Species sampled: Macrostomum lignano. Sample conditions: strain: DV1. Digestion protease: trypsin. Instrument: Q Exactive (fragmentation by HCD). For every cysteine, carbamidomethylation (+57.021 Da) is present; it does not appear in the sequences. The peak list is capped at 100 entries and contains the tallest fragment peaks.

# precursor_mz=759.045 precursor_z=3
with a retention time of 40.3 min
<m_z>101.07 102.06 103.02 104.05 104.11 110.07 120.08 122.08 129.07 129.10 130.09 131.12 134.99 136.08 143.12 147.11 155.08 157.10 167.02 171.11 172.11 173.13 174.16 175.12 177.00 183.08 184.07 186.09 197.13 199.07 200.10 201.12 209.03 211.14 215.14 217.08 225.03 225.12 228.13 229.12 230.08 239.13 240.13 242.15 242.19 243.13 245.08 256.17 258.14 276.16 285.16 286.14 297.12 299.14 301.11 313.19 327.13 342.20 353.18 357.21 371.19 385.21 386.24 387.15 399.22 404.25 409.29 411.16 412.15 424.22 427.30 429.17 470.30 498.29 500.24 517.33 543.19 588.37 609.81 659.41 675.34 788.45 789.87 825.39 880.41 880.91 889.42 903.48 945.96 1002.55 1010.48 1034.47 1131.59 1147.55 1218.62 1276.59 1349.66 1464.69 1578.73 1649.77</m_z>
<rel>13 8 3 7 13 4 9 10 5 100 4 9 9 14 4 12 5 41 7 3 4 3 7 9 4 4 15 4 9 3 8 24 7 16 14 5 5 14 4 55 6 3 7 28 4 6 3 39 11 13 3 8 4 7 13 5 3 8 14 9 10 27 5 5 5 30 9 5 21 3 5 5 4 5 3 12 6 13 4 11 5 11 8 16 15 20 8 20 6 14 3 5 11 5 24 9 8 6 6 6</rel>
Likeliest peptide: GVVEIQANDMSEVDEAAIKEK [0.99]
PTMs: none | Monoisotopic mass: 2274.1049 Da | Explained intensity: 73% | Bonds covered: 19 of 20 | Precursor neutral mass: 2274.113 Da
Ion assignments:
101.07 → Imm-Q
102.06 → Imm-E
104.05 → Imm-M
129.10 → a2
130.09 → y1-NH3
147.11 → y1
157.10 → b2
172.11 → internal QA-CO
186.09 → internal AN
199.07 → internal SE-H2O
200.10 → internal QA
201.12 → internal VE-CO
215.14 → internal EI-CO
217.08 → internal SE
225.12 → internal EI-H2O
229.12 → internal VE
230.08 → internal ND
242.15 → internal IQ
242.19 → internal IK
243.13 → internal EI
245.08 → internal DE
256.17 → b3
258.14 → y2-H2O
276.16 → y2
301.11 → internal AND
313.19 → internal IQA
342.20 → internal VEI
353.18 → internal EIQ-H2O
357.21 → a4
371.19 → internal EIQ
385.21 → b4
386.24 → y3-H2O
387.15 → internal DEAA
404.25 → y3
429.17 → internal QAND
470.30 → a5
498.29 → b5
517.33 → y4
588.37 → y5
609.81 → y11^2+
659.41 → y6
675.34 → y12^2+
788.45 → y7
789.87 → y14^2+
825.39 → y15^2+
880.41 → y16-H2O^2+
880.91 → y16-NH3^2+
889.42 → y16^2+
903.48 → y8
945.96 → y17^2+
1002.55 → y9
1010.48 → y18^2+
1131.59 → y10
1218.62 → y11
1349.66 → y12
1464.69 → y13
1578.73 → y14
1649.77 → y15